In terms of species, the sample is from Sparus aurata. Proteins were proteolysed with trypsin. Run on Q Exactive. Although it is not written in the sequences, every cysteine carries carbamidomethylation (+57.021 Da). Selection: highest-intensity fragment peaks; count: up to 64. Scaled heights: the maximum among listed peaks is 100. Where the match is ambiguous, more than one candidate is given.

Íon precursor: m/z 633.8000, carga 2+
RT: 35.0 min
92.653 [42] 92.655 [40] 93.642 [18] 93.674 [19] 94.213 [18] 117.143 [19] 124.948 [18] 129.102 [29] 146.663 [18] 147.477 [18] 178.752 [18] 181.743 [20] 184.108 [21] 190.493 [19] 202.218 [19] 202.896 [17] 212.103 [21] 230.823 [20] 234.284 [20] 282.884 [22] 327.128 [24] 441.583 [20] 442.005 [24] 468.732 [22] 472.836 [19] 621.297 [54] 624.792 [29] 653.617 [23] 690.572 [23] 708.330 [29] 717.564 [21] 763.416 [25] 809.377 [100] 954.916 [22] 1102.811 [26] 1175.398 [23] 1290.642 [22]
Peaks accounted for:
m/z 621.30: y5
m/z 708.33: y6
m/z 809.38: y7
m/z 212.10: b2-H2O
m/z 327.13: b3-H2O
m/z 624.79: parent-H2O 2+
Suggested sequence: QTDITSPYEGR
Estimated confidence: fairly high
Modified residues: none | Chemical formula: C53H83N15O21 | Calculated mass: 1265.5888 Da | Precursor mass error: -2.6 ppm | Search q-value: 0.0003 | Taxon: Sparus aurata | Measured neutral mass: 1265.585 Da | Residues the ladder does not order: Q1-I4, P7-R11